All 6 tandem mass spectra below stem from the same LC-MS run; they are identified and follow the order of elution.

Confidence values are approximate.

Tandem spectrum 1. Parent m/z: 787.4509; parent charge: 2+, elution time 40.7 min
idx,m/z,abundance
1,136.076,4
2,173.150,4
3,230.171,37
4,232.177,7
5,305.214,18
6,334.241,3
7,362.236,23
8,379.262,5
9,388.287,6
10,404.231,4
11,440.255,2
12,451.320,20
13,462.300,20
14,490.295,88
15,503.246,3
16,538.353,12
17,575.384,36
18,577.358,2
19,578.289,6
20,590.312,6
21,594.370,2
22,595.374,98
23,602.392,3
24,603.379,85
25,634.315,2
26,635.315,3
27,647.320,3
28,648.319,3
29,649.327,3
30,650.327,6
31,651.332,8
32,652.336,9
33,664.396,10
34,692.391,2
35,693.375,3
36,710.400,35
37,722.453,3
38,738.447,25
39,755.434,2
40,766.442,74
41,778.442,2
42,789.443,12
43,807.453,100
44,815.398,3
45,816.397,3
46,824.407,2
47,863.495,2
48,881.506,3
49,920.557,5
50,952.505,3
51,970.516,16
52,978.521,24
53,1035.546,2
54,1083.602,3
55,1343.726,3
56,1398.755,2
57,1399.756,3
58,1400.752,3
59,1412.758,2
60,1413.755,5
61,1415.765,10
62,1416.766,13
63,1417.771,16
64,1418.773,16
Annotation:
451.32	y(1)
538.35	y(2)
595.37	y(3)
710.40	y(4)
807.45	y(5)
404.23	y(5)^2
970.52	y(6)
1083.60	y(7)
362.24	b(1)
490.30	b(2)
603.38	b(3)
766.44	b(4)
863.50	b(5)
978.52	b(6)
1035.55	b(7)
577.36	y(3)-18
692.39	y(4)-18
693.38	y(4)-17
789.44	y(5)-18
952.51	y(6)-18
334.24	a(1)
462.30	a(2)
575.38	a(3)
738.45	a(4)
778.44	prec-17^2
136.08	immonium Y
305.21	whole tag
Ranking:
1. (+304.21)-GQIYPDGSK(+304.21) selected as M+1 (almost certain, 99%)
Modifications: a TMTpro tag on the N-terminus and a TMTpro tag on K9 | Monoisotopic mass: 1571.8805 Da | Share of listed intensity explained: 76%

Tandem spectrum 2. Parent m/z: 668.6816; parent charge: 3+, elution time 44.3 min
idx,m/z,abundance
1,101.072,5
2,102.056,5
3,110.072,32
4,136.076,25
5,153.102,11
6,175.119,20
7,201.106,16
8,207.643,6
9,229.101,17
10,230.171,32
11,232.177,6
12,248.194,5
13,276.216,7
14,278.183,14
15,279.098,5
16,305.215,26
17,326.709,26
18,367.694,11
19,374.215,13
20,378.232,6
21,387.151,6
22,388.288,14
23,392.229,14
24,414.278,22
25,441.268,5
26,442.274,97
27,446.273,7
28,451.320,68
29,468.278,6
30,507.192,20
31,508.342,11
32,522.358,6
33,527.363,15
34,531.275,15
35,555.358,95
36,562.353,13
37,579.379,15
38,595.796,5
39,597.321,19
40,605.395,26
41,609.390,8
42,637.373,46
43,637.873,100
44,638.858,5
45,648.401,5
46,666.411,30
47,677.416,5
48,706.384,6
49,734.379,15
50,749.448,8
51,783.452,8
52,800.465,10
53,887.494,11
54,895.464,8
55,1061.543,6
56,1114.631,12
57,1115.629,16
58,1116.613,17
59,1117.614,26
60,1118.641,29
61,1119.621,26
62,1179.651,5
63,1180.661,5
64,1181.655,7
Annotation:
451.32	y(1)
579.38	y(2)
666.41	y(3)
442.27	b(1)
555.36	b(2)
278.18	b(2)^2
326.71	b(3)^2
783.45	b(4)
392.23	b(4)^2
1061.54	b(6)
531.28	b(6)^2
595.80	b(7)^2
562.35	y(2)-17
648.40	y(3)-18
749.45	y(4)-64
414.28	a(1)
527.36	a(2)
201.11	int(PM-28)
229.10	int(PM)
279.10	int(YD)
507.19	int(PMYD)
101.07	immonium Q
102.06	immonium E
110.07	immonium H
136.08	immonium Y
305.22	whole tag
Ranking:
1. (+304.21)-HLPMYDEM(+15.99)SQK(+304.21) selected as M+1 (almost certain, 99%)
Modifications: a TMTpro tag on the N-terminus, oxidation on M8 and a TMTpro tag on K11 | Monoisotopic mass: 2002.0149 Da | Share of listed intensity explained: 52%

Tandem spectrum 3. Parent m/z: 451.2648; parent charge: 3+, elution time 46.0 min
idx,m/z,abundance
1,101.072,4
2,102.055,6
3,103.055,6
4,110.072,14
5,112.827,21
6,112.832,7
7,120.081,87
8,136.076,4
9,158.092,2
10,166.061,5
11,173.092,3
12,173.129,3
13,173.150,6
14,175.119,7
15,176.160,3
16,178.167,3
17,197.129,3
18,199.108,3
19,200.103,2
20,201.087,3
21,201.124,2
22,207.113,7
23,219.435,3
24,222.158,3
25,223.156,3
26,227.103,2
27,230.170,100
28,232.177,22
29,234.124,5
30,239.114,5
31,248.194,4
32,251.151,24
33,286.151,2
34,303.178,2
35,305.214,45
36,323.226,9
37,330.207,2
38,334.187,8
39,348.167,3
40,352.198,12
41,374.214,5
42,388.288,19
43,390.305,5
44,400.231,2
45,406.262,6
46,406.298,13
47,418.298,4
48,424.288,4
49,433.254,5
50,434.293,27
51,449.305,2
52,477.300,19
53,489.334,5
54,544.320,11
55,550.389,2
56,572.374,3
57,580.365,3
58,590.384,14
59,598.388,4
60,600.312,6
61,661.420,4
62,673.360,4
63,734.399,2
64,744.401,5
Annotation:
175.12	y(1)
303.18	y(2)
374.21	y(3)
544.32	y(5)
673.36	y(6)
406.26	b(1)
477.30	b(2)
590.38	b(3)
158.09	y(1)-17
286.15	y(2)-17
572.37	b(3)-18
449.31	a(2)
101.07	immonium Q
102.06	immonium E
305.21	whole tag
Ranking:
1. (+304.21)-TAISEGLAQR selected as M+2 (highly likely, 90%)
Modifications: a TMTpro tag on the N-terminus | Monoisotopic mass: 1348.7635 Da | Share of listed intensity explained: 21%

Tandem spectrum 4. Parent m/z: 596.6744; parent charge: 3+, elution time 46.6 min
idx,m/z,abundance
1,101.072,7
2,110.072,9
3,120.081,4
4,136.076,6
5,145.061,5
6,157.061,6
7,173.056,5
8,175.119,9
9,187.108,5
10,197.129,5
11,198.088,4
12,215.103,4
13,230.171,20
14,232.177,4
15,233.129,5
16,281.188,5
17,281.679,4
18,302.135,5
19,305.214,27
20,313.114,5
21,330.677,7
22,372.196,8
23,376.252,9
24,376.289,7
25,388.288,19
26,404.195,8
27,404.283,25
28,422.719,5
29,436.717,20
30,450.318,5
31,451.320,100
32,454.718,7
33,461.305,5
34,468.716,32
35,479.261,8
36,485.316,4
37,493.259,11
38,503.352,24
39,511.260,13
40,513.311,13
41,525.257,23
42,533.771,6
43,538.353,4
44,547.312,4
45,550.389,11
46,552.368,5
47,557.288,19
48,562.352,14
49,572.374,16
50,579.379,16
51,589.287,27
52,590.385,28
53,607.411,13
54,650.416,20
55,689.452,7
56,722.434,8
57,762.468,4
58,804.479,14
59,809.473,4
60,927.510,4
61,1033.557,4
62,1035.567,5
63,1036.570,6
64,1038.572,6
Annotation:
451.32	y(1)
550.39	y(2)
607.41	y(3)
722.43	y(4)
809.47	y(5)
404.28	b(1)
503.35	b(2)
590.39	b(3)
689.45	b(4)
804.48	b(5)
572.37	b(3)-18
376.29	a(1)
302.14	int(SVD)
305.21	whole tag
Ranking:
1. (+304.21)-VVSVDSSSDGVK(+304.21) selected as M+1 (almost certain, 99%)
Modifications: a TMTpro tag on the N-terminus and a TMTpro tag on K12 | Monoisotopic mass: 1785.9969 Da | Share of listed intensity explained: 39%

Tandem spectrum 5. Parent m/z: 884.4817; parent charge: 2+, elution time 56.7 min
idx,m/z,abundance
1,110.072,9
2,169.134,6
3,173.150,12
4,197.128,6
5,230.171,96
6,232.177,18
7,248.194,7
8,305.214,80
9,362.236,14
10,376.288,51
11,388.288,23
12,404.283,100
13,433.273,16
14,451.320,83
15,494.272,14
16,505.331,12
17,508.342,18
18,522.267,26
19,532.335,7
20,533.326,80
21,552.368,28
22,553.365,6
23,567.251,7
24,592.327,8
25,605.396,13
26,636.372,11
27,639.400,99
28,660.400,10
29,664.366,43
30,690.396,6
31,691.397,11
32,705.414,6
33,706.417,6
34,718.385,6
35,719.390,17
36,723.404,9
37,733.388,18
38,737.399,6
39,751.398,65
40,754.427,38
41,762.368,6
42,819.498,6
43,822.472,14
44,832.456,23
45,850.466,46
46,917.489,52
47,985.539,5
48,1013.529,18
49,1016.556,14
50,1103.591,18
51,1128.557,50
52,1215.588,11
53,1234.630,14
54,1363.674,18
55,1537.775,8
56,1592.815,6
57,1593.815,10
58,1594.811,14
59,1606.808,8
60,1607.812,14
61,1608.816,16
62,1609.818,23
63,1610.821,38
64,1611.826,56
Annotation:
451.32	y(1)
552.37	y(2)
639.40	y(3)
754.43	y(4)
917.49	y(5)
1016.56	y(6)
1103.59	y(7)
1234.63	y(8)
1363.67	y(9)
404.28	b(1)
533.33	b(2)
664.37	b(3)
751.40	b(4)
850.47	b(5)
1013.53	b(6)
1128.56	b(7)
1215.59	b(8)
737.40	y(4)-17
733.39	b(4)-18
832.46	b(5)-18
376.29	a(1)
505.33	a(2)
636.37	a(3)
723.40	a(4)
822.47	a(5)
985.54	a(6)
305.21	whole tag
Ranking:
1. (+304.21)-VEMSVYDSTK(+304.21) selected as M+1 (almost certain, 99%)
Modifications: a TMTpro tag on the N-terminus and a TMTpro tag on K10 | Monoisotopic mass: 1765.9417 Da | Share of listed intensity explained: 64%

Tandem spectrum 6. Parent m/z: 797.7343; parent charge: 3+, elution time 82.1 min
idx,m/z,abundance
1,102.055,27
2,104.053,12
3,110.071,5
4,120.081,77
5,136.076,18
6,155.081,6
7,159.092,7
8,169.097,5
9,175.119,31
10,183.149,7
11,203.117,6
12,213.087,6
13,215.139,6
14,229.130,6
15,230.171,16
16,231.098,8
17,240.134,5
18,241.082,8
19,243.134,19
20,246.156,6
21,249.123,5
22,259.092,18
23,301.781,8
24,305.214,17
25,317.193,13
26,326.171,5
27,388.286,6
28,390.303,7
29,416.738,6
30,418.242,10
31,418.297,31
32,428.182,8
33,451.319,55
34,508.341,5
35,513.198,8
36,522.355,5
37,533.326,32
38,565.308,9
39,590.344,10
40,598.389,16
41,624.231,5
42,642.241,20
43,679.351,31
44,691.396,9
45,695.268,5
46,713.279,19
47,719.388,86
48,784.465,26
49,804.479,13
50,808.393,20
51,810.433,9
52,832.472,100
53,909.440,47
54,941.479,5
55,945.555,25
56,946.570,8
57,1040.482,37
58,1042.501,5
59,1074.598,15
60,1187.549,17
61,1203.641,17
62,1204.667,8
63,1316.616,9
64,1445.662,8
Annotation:
175.12	y(1)
246.16	y(2)
317.19	y(3)
418.24	y(4)
565.31	y(5)
679.35	y(6)
808.39	y(7)
909.44	y(8)
1040.48	y(9)
1187.55	y(10)
418.30	b(1)
533.33	b(2)
590.34	b(3)
719.39	b(4)
832.47	b(5)
945.56	b(6)
1074.60	b(7)
1203.64	b(8)
229.13	y(2)-17
390.30	a(1)
691.40	a(4)
804.48	a(5)
213.09	int(TE-18)
215.14	int(EL-28)
231.10	int(TE)
241.08	int(EE-18)
243.13	int(EL)
249.12	int(FT)
259.09	int(EE)
102.06	immonium E
104.05	immonium M
120.08	immonium F
305.21	whole tag
Ranking:
1. (+304.21)-LN(+0.98)GELLEEFMTENFTAAR selected as M+1 (highly likely, 90%)
Modifications: a TMTpro tag on the N-terminus and deamidation on N2 | Monoisotopic mass: 2389.1796 Da | Share of listed intensity explained: 71%

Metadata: The material is from Arabidopsis thaliana. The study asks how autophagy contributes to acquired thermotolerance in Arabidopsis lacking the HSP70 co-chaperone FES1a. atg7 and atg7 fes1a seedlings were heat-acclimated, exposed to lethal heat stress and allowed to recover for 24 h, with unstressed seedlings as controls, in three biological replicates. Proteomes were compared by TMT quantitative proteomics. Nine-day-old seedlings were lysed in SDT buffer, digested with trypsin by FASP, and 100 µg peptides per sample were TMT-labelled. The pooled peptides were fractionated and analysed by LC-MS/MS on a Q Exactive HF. The sample: material: seedlings; medium: MS solid medium. Digestion was done with trypsin. Data were collected with HCD fragmentation on Q Exactive HF.